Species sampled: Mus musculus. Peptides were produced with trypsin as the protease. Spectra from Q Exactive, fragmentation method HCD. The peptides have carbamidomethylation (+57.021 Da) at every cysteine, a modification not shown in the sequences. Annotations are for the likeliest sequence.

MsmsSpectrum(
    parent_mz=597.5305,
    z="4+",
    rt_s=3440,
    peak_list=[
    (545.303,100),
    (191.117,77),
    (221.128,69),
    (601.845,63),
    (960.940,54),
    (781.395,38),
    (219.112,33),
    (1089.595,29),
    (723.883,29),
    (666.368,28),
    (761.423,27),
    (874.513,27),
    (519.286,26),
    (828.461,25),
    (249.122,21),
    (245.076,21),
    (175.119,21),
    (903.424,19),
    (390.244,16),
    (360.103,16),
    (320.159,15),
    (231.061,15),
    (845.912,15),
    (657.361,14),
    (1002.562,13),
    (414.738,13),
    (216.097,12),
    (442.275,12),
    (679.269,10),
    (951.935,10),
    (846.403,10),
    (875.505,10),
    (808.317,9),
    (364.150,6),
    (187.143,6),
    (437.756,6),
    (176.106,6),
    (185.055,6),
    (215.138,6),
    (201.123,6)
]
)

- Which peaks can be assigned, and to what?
  545.303 = y8++, 191.117 = a2, 221.128 = internal FT-CO, 601.845 = y9++, 960.940 = y15++, 781.395 = y12++, 219.112 = b2, 1089.595 = y8, 723.883 = y11++, 666.368 = y10++, 761.423 = y5, 874.513 = y6, 519.286 = y4, 249.122 = internal FT, 245.076 = internal DE, 175.119 = y1, 903.424 = y14++, 390.244 = y3, 360.103 = internal DDE, 320.159 = b3, 231.061 = internal DD, 845.912 = y13++, 657.361 = y10-H2O++, 1002.562 = y7, 216.097 = internal SQ, 679.269 = b6-H2O, 951.935 = y15-H2O++, 808.317 = b7-H2O, 364.150 = internal TFD, 437.756 = y6++, 201.123 = internal LS

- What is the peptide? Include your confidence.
  AFTFDDEDDELSQLK(gg)ESKR (almost certain, 99%)

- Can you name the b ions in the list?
  b2 and b3.